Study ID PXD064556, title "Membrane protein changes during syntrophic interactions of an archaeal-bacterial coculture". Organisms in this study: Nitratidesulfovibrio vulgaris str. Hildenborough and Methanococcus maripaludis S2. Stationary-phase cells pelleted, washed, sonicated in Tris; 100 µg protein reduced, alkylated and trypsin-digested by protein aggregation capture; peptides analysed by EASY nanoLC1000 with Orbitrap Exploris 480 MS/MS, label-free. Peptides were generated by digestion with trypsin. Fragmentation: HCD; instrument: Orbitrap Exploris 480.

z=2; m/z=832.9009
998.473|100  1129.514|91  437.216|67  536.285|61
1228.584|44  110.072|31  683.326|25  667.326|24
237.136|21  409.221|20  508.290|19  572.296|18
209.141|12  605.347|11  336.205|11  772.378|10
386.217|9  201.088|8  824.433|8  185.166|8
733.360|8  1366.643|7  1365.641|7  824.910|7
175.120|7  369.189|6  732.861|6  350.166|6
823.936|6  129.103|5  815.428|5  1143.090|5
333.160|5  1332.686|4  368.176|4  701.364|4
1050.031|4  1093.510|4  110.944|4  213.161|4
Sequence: AEVHVMPEAEWPNR (secure, 99%)
Formula: C73H109N21O22S | Precursor mass error: +5.7 ppm | Matched intensity: 88% | Backbone bonds with an ion: 9 of 13 | Source protein: LUD domain-containing protein (DVU_1781, Q72B57) | Protein's organism: Nitratidesulfovibrio vulgaris | Measured neutral mass: 1663.787 Da
Ions assigned: y8 (998.473), y9 (1129.514), b4 (437.216), b5 (536.285), y10 (1228.584), H immonium (110.072), y11++ (683.326), b6 (667.326), internal VH (237.136), a4 (409.221), a5 (508.290), y4 (572.296), internal VH-CO (209.141), internal VHV (336.205), y6 (772.378), y3 (386.217), b2 (201.088), y12++ 13C (733.360), y11 13C (1366.643), y11 (1365.641), y1 (175.120), y3-NH3 (369.189), y12++ (732.861), internal HVM (368.176), b10 (1093.510)